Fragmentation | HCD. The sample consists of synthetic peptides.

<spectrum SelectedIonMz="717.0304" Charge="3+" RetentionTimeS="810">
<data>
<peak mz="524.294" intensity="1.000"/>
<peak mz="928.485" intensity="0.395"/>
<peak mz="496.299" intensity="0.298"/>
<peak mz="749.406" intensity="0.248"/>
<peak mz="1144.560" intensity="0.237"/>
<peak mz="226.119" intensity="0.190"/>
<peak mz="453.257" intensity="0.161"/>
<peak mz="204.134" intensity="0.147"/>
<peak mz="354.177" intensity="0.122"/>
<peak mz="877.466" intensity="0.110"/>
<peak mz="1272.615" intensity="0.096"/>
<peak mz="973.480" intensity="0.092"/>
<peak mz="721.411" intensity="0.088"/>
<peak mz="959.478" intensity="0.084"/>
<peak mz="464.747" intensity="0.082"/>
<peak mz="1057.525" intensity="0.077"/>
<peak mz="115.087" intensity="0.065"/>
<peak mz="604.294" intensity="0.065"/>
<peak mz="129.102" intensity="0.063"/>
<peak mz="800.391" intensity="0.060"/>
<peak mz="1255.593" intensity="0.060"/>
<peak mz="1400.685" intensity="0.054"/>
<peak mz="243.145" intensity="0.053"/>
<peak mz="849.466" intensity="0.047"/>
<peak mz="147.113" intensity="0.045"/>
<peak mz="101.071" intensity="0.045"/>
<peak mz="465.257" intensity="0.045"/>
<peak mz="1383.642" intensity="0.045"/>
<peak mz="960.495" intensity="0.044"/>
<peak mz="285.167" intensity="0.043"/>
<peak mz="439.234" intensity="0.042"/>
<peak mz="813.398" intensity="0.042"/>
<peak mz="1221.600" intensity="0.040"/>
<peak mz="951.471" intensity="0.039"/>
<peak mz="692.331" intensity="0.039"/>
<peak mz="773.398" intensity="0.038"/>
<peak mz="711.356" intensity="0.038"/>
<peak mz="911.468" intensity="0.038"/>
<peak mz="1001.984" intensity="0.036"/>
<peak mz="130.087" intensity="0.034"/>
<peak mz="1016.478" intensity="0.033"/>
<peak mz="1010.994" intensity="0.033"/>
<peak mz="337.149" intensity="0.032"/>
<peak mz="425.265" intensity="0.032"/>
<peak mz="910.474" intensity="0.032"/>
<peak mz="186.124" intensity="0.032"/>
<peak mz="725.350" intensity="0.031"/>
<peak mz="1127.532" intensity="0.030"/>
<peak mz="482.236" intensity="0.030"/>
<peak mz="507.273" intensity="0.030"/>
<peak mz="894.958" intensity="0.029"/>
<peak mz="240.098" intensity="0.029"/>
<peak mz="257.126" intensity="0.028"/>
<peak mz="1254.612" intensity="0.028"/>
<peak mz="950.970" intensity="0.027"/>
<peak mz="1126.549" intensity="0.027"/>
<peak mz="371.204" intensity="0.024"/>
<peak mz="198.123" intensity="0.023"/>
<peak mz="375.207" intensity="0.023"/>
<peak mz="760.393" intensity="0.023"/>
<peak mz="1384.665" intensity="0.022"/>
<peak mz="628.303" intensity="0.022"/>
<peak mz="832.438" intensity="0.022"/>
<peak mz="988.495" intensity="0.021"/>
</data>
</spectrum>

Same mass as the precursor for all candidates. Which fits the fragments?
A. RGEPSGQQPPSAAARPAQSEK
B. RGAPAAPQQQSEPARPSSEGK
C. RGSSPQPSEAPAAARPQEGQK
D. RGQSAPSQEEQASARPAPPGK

It's B: RGAPAAPQQQSEPARPSSEGK. The number of matched b and y ions is 2 for A, 22 for B, 2 for C and 4 for D.

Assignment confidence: 0.99
Fragment annotation: imm. Q = 101.071, y1-H2O = 129.102, y1-NH3 = 130.087, y1 = 147.113, y2-H2O = 186.124, PQ-CO internal = 198.123, y2 = 204.134, PQ internal = 226.119, QQ internal = 257.126, b3 = 285.167, PQQ internal = 354.177, b8++ = 375.207, a5 = 425.265, b9++ = 439.234, b5 = 453.257, y9++ = 464.747, PQQQ internal = 482.236, a6 = 496.299, b6-NH3 = 507.273, b6 = 524.294, y6 = 604.294, y12-NH3++ = 628.303, y13-NH3++ = 692.331, prec-NH3+++ = 711.356, a8 = 721.411, b8 = 749.406, y7 = 760.393, b15++ = 773.398, y15++ = 813.398, a9 = 849.466, b9 = 877.466, y9-H2O = 910.474, y9-NH3 = 911.468, y9 = 928.485, y19-H2O++ = 959.478, b19++ = 973.480, b10-NH3 = 988.495, b20++ = 1001.984, y10 = 1057.525, y11-H2O = 1126.549, y11-NH3 = 1127.532, y11 = 1144.560, b12 = 1221.600, y12-H2O = 1254.612, y12-NH3 = 1255.593, y12 = 1272.615, y13-NH3 = 1383.642, y13 = 1400.685